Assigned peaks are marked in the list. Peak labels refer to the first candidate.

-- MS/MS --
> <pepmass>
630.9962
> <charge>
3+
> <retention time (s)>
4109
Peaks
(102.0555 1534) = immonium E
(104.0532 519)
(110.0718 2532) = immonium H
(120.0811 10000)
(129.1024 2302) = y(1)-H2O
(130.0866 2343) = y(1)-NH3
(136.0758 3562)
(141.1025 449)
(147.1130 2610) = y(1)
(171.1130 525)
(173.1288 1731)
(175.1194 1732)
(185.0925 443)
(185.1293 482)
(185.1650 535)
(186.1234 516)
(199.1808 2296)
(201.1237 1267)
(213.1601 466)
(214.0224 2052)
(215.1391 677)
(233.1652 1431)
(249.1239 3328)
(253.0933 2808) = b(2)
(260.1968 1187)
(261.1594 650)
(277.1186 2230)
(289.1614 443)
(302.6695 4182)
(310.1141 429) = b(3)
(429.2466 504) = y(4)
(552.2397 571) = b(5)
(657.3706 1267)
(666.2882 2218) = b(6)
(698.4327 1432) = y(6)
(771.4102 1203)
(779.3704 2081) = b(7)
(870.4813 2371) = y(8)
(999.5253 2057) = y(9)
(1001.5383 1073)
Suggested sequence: DHGLENLIEGDLRPGQK, 99%
Precursor error: +3.8 ppm | Intensity explained: 37% | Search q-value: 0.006 | Measured neutral mass: 1889.967 Da | Stretches of unproven order: D1-H2, L4-E5, G10-D11, L12-R13, P14-Q16

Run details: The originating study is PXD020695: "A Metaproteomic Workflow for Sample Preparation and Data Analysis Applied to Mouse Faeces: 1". Sample conditions: organism: mouse gut metagenome; material: faeces. Digestion of the proteins employed trypsin. Instrument and fragmentation method: Q Exactive HF, HCD.